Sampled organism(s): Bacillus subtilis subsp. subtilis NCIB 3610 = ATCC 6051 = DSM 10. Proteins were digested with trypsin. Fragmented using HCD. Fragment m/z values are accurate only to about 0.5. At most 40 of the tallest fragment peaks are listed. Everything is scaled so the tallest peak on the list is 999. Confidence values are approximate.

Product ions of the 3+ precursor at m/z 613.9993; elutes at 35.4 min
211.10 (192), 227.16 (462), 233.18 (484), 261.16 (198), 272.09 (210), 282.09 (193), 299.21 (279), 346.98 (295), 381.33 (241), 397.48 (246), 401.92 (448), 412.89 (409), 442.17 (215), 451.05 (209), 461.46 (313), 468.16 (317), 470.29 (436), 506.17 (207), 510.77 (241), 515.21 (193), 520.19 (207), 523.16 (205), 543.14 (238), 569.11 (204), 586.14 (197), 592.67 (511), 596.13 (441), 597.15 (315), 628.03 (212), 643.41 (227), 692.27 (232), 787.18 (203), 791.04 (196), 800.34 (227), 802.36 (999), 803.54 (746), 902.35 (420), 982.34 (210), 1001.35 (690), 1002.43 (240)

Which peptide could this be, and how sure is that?
KLAEIHC(cam)SVPLAC(cam)TLK
Conf.: high

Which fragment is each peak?
261.16 = y4^2 | 802.36 = y7 | 401.92 = y7^2 | 451.05 = y8^2 | 643.41 = y11^2 | 800.34 = y14^2 | 442.17 = b4 | 692.27 = b6 | 470.29 = b8^2 | 520.19 = b9^2 | 510.77 = b9-18^2 | 346.98 = b6^2 or b9^3 | 791.04 = b14^2 or y14-18^2